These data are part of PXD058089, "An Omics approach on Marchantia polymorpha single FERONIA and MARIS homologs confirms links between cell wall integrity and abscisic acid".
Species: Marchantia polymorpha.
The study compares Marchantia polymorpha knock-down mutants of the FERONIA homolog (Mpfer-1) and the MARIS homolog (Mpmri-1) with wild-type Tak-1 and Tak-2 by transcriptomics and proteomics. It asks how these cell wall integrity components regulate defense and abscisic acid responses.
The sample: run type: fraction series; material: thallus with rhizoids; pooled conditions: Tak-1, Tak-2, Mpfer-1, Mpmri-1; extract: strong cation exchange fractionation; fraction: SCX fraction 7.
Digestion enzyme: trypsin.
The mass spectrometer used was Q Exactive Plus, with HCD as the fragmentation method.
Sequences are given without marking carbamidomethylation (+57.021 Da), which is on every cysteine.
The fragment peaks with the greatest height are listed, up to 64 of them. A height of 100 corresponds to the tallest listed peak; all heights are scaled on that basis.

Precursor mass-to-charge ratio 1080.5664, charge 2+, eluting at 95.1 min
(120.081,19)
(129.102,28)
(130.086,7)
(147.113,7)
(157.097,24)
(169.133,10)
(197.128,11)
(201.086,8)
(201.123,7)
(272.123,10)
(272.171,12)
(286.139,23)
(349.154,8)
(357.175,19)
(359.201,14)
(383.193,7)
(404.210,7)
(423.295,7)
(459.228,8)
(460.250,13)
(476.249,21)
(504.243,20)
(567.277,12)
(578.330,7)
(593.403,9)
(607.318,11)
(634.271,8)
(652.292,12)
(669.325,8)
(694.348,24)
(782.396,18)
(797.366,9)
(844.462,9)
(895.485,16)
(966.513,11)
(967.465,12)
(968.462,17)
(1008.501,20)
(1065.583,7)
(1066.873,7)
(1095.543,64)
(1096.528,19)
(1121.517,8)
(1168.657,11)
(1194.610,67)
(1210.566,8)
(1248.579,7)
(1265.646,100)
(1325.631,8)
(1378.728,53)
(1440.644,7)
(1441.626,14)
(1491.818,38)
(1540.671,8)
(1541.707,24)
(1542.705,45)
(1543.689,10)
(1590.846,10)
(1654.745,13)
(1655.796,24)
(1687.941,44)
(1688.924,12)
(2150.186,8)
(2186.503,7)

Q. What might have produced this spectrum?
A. GDVSNPVLLAVSNTVSFTSPR, probability 99%

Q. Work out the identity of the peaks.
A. [(272.171, "y2+"), (359.201, "y3+"), (460.250, "y4+"), (607.318, "y5+"), (694.348, "y6+"), (1008.501, "y9+"), (1095.543, "y10+"), (1194.610, "y11+"), (1265.646, "y12+"), (1378.728, "y13+"), (1491.818, "y14+"), (1687.941, "y16+"), (844.462, "y16++"), (272.123, "b3+"), (669.325, "b7+"), (782.396, "b8+"), (895.485, "b9+"), (966.513, "b10+"), (1065.583, "b11+"), (652.292, "b7-NH3+"), (169.133, "int(PV-CO)"), (197.128, "int(PV)"), (201.123, "int(TV)"), (423.295, "int(PVLL)"), (593.403, "int(PVLLAV)"), (120.081, "imm. F")]
Probable second peptide in the scan: GVEAFITDDLEGLTEYEQK, 2+, precursor 1079.02. Ions: y1+ 147.113, b2+ 157.097, b3+ 286.139, b4+ 357.175, y3+ 404.210, b5+ 504.243, y4+ 567.277, y6+ 797.366, y8+ 967.465